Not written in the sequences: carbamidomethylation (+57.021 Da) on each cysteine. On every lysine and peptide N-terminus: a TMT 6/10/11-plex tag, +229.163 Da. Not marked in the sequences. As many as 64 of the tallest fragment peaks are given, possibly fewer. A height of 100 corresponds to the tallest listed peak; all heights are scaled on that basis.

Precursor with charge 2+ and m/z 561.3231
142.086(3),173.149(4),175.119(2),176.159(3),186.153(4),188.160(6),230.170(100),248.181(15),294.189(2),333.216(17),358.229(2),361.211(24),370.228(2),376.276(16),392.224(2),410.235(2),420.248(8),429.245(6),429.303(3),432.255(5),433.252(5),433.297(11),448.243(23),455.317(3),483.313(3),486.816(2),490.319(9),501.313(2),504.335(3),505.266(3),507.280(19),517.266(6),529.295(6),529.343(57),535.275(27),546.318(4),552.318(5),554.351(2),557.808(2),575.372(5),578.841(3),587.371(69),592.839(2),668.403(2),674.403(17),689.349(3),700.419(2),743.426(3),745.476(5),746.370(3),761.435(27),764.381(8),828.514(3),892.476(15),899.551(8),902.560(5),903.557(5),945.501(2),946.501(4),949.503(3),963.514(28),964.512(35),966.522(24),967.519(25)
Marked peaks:
376.276: y_1
433.297: y_2
490.319: y_3
587.371: y_4
294.189: y_4++
674.403: y_5
761.435: y_6
361.211: b_1
448.243: b_2
535.275: b_3
689.349: b_5
746.370: b_6
743.426: y_6-H2O
517.266: b_3-H2O
333.216: a_1
420.248: a_2
507.280: a_3
552.318: precursor-H2O++
230.170: whole tag
ID: MSSPGGK, probability 99%
Chemical formula: C42[13C]8H86N10[15N]2O14S
Calculated monoisotopic mass: 1120.6316 Da
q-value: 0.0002
Stretches of unproven order: none

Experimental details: Sampled organism(s): Rattus norvegicus. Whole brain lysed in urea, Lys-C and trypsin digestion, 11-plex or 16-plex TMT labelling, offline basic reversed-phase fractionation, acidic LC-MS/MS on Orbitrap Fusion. Sample details: material: whole brain. The digesting enzyme was trypsin. MS/MS on Orbitrap Fusion, fragmentation by HCD.